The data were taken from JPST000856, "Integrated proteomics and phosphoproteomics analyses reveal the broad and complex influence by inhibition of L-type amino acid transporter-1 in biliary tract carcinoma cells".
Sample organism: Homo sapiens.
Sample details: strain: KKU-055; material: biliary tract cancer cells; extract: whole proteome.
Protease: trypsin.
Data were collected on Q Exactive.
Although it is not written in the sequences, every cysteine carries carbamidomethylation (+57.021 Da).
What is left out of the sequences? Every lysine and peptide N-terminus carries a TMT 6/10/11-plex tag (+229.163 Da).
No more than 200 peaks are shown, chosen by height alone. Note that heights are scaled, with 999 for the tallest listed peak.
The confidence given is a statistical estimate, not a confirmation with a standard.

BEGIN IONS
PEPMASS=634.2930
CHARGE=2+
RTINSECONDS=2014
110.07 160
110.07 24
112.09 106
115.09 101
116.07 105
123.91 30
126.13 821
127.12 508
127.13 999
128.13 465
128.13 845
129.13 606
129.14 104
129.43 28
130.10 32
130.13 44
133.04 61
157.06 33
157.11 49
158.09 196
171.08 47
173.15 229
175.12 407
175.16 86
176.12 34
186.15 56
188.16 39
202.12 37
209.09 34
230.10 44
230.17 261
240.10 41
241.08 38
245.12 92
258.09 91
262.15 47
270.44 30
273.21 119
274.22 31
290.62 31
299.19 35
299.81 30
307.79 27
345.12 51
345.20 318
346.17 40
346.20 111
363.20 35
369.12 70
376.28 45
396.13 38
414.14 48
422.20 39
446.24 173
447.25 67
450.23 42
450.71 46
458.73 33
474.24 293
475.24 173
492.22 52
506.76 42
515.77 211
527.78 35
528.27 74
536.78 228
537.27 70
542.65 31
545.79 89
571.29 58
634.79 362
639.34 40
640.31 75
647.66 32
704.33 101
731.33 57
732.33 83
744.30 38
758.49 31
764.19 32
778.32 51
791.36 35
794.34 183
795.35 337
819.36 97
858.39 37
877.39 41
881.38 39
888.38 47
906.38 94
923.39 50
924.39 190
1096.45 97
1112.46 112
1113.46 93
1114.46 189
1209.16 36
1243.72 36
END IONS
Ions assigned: 175.12 y(1), 262.15 y(2), 363.20 y(3), 450.23 y(4), 794.34 y(7), 923.39 y(8), 345.20 b(1), 474.24 b(2), 571.29 b(3), 731.33 b(4), 157.11 y(1)-H2O, 158.09 y(1)-NH3, 245.12 y(2)-NH3, 346.17 y(3)-NH3, 446.24 a(2), 345.12 int PCS, 112.09 R-NH3 immonium, 133.04 C(cam) immonium, 230.17 tag ion, 126.13 reporter ion, 127.12 reporter ion, 127.13 reporter ion, 128.13 reporter ion, 128.13 reporter ion, 129.13 reporter ion, 129.14 reporter ion, 130.13 reporter ion, 176.12 y(1) M+1, 346.20 b(1) M+1, 447.25 a(2) M+1, 475.24 b(2) M+1
Peptide: DEPCSSTSR (confident)
Formula: C46[13C]4H83N14[15N]O21S
Calculated mass: 1266.5713 Da
Share of listed intensity explained: 59%
Backbone bonds with an ion: 8 of 8
From protein: E3 ubiquitin-protein ligase UHRF1 (UHRF1, Q96T88)
Position in protein: 167-175
Taxon: Homo sapiens
Measured neutral mass: 1266.571 Da
Residues whose order the peaks leave open: none